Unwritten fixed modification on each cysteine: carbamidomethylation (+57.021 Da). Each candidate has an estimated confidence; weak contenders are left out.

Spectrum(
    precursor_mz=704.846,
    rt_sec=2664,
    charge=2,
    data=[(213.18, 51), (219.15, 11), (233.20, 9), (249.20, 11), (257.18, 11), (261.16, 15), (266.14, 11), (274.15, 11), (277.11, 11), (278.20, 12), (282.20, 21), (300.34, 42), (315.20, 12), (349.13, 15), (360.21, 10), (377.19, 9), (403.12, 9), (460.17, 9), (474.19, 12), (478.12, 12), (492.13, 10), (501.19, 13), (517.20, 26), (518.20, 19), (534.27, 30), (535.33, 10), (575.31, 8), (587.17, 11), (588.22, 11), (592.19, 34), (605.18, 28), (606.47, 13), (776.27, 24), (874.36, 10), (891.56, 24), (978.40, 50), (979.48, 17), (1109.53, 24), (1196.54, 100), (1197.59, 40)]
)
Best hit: VISMSDAINEAMK, 99%
Theoretical neutral mass: 1407.6738 Da
Cleavages seen: 9 of 12
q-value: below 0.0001
Species: Bacillus subtilis
Observed mass: 1407.677 Da
What each peak is: 213.18 b2; 261.16 y2-NH3; 278.20 y2; 282.20 b3-H2O; 300.34 b3; 349.13 y3; 403.12 a4; 460.17 y4-H2O; 478.12 y4; 575.31 y5-NH3; 592.19 y5; 776.27 y7; 874.36 y8-NH3; 891.56 y8; 978.40 y9; 979.48 y9 M+1; 1109.53 y10; 1196.54 y11; 1197.59 y11 M+1

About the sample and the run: Organism(s): Bacillus subtilis subsp. subtilis NCIB 3610 = ATCC 6051 = DSM 10. The sample: strain: NCIB 3610; material: pellicle biofilm cells; time: 32 h. Proteins were cut into peptides with trypsin. These are HCD spectra. Fragments were measured at unit resolution, so match them within 0.5 m/z.